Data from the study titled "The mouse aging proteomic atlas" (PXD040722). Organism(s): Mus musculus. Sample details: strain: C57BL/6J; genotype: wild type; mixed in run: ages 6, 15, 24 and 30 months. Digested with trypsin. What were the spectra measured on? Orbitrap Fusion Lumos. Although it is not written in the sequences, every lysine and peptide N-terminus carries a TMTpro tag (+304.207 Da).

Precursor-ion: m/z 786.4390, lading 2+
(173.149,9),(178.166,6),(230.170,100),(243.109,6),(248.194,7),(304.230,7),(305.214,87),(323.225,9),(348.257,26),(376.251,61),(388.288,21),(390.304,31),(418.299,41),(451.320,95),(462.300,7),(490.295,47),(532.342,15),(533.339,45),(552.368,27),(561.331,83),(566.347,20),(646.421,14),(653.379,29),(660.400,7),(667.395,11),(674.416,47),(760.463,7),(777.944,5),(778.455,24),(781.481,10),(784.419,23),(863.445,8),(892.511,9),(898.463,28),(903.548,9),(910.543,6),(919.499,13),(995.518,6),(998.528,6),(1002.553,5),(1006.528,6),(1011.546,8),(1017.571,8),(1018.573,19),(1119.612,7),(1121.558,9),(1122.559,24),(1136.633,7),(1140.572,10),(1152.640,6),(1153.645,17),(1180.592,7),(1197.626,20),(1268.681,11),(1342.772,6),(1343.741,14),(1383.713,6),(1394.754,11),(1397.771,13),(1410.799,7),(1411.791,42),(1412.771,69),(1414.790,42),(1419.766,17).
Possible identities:
- ANAINMSDK: 0.99
Elemental formula: C54[13C]14H116N14[15N]4O21S
Monoisotopic mass: 1570.8634 Da
Share of listed intensity explained: 46%
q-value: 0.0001
Protein's organism: Mus musculus
Observed mass: 1570.863 Da
Assigned peaks:
(173.149,9) "?",(178.166,6) "?",(230.170,100) "?",(243.109,6) "?",(248.194,7) "?",(304.230,7) "?",(305.214,87) "tag ion",(323.225,9) "?",(348.257,26) "a1",(376.251,61) "b1",(388.288,21) "?",(390.304,31) "?",(418.299,41) "?",(451.320,95) "y1",(462.300,7) "a2",(490.295,47) "b2",(532.342,15) "?",(533.339,45) "a3",(552.368,27) "?",(561.331,83) "b3",(566.347,20) "y2",(646.421,14) "a4",(653.379,29) "y3",(660.400,7) "?",(667.395,11) "?",(674.416,47) "b4",(760.463,7) "?",(777.944,5) "?",(778.455,24) "?",(781.481,10) "?",(784.419,23) "y4",(863.445,8) "?",(892.511,9) "?",(898.463,28) "y5",(903.548,9) "?",(910.543,6) "?",(919.499,13) "b6",(995.518,6) "?",(998.528,6) "?",(1002.553,5) "?",(1006.528,6) "b7",(1011.546,8) "y6",(1017.571,8) "?",(1018.573,19) "?",(1119.612,7) "?",(1121.558,9) "b8",(1122.559,24) "?",(1136.633,7) "?",(1140.572,10) "?",(1152.640,6) "?",(1153.645,17) "?",(1180.592,7) "?",(1197.626,20) "?",(1268.681,11) "?",(1342.772,6) "?",(1343.741,14) "?",(1383.713,6) "?",(1394.754,11) "?",(1397.771,13) "?",(1410.799,7) "?",(1411.791,42) "?",(1412.771,69) "?",(1414.790,42) "?",(1419.766,17) "?".